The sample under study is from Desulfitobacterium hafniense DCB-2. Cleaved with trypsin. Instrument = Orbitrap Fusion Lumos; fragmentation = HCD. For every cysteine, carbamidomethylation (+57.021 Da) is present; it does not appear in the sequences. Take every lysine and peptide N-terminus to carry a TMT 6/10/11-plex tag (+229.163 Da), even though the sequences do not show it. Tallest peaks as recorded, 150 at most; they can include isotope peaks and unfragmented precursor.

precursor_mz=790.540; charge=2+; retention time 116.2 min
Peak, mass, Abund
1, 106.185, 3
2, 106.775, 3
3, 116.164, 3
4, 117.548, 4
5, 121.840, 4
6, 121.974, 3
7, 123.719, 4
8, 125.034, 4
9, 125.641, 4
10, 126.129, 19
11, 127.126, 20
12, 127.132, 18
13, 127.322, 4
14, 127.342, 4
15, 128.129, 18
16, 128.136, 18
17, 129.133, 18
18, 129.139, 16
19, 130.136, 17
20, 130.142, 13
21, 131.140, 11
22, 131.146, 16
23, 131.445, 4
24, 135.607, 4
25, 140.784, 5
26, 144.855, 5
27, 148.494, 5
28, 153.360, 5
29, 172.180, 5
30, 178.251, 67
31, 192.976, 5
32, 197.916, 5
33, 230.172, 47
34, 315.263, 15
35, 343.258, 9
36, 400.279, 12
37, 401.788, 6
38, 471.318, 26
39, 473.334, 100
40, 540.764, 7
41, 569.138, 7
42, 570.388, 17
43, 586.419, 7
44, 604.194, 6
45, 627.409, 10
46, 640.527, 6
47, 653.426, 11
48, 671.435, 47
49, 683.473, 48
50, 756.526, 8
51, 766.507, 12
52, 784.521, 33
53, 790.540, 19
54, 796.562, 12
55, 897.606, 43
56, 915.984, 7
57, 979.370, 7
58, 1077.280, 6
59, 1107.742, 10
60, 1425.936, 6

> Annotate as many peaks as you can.
126.129 -> tag reporter, 127.126 -> tag reporter, 127.132 -> tag reporter, 128.129 -> tag reporter, 128.136 -> tag reporter, 129.133 -> tag reporter, 129.139 -> tag reporter, 130.136 -> tag reporter, 130.142 -> tag reporter, 131.140 -> tag reporter, 131.146 -> tag reporter, 230.172 -> cleaved tag, 315.263 -> a1, 343.258 -> b1, 400.279 -> b2, 471.318 -> b3, 473.334 -> y2, 570.388 -> b4, 586.419 -> y3, 653.426 -> b5-H2O, 671.435 -> b5, 683.473 -> y4, 756.526 -> a6, 766.507 -> b6-H2O, 784.521 -> b6, 790.540 -> prec^2+, 796.562 -> y5, 897.606 -> b7, 1107.742 -> b9

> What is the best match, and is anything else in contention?
IGAVTLLPLPK - 99%

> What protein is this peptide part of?
Glycosyl transferase group 1 (Dhaf_4496, B8FWJ9), residues 267 to 277.

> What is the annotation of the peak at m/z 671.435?
m/z 671.435 is identified as b5, representing the first 5 residues (IGAVT), charge 1+.

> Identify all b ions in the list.
b1, b2, b3, b4, b5, b6, b7 and b9.

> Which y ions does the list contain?
y2, y3, y4 and y5.